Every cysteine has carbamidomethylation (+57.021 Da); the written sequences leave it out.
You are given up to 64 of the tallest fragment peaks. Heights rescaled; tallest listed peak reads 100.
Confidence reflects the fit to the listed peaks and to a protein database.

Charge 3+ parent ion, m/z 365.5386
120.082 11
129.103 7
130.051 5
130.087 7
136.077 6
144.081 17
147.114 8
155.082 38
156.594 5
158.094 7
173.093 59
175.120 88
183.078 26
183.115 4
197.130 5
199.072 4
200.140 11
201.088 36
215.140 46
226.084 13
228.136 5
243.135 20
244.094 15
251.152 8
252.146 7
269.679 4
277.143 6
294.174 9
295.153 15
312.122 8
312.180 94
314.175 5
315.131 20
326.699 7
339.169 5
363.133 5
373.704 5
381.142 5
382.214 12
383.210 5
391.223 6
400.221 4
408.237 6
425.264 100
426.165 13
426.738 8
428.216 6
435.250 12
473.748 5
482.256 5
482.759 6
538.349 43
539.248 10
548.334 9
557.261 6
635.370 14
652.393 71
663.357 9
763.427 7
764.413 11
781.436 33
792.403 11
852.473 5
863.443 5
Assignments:
175.120  y_1
312.180  y_2
156.594  y_2²⁺
425.264  y_3
538.349  y_4
269.679  y_4²⁺
652.393  y_5
326.699  y_5²⁺
781.436  y_6
391.223  y_6²⁺
852.473  y_7
426.738  y_7²⁺
243.135  b_2
314.175  b_3
557.261  b_5
158.094  y_1-NH3
295.153  y_2-NH3
408.237  y_3-NH3
635.370  y_5-NH3
763.427  y_6-H2O
764.413  y_6-NH3
382.214  y_6-H2O²⁺
482.256  y_8-H2O²⁺
539.248  b_5-H2O
215.140  a_2
173.093  internal-EA-CO
183.078  internal-EA-H2O
200.140  internal-NL-CO
201.088  internal-EA
226.084  internal-EN-H2O
228.136  internal-NL
244.094  internal-EN
251.152  internal-LH
315.131  internal-AEN
428.216  internal-AENL
482.759  y_8-H2O²⁺+i
Rank 1: IEAENLLHR (prob. 99%)
Chemical formula: C47H79N15O15
Precursor error: +5.4 ppm
Intensity explained: 78%
Backbone bonds with an ion: 7 of 8
Measured neutral mass: 1093.594 Da
Order not shown by the fragments: I1-E2

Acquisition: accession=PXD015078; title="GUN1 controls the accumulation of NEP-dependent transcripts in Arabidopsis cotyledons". Sample species: Arabidopsis thaliana. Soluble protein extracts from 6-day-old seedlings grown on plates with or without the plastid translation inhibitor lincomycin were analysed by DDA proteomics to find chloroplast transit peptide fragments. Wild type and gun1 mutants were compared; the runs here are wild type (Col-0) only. Conditions of this sample: strain: Col-0; genotype: wild type; material: seedlings (cotyledons); treatment: lincomycin; time: 6 days after sowing; extract: soluble protein fraction. Proteins were subjected to digestion with trypsin. The mass spectrometer was Q Exactive.